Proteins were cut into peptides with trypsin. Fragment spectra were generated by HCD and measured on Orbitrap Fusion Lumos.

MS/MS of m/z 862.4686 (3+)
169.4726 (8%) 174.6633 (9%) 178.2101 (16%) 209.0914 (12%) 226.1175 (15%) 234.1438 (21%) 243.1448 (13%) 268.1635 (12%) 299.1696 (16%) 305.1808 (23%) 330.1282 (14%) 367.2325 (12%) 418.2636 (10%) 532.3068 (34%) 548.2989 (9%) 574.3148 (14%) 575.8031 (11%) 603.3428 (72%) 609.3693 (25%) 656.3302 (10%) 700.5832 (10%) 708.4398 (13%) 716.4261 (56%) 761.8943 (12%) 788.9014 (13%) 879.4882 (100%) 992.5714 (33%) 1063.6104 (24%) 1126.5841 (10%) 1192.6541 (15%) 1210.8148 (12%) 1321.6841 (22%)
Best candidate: NKPVAVVGGGNTAVEEALYLANIASK
Estimated probability: 0.99
Cleavages seen: 13 of 25; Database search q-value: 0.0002; Residues the ladder does not order: N1-K2, P3-V6, G8-V14, L18-Y19, S25-K26
Marked peaks: 226.1175 b2-17 | 234.1438 y2 | 243.1448 b2 | 268.1635 PVA internal | 299.1696 LAN internal | 305.1808 y3 | 330.1282 EEA internal | 367.2325 PVAV internal | 418.2636 y4 | 532.3068 y5 | 574.3148 b13-18(2+) | 603.3428 y6 | 609.3693 b6 | 708.4398 b7 | 716.4261 y7 | 761.8943 b16(2+) | 788.9014 b17-17(2+) | 992.5714 y9 | 1063.6104 y10 | 1192.6541 y11 | 1321.6841 y12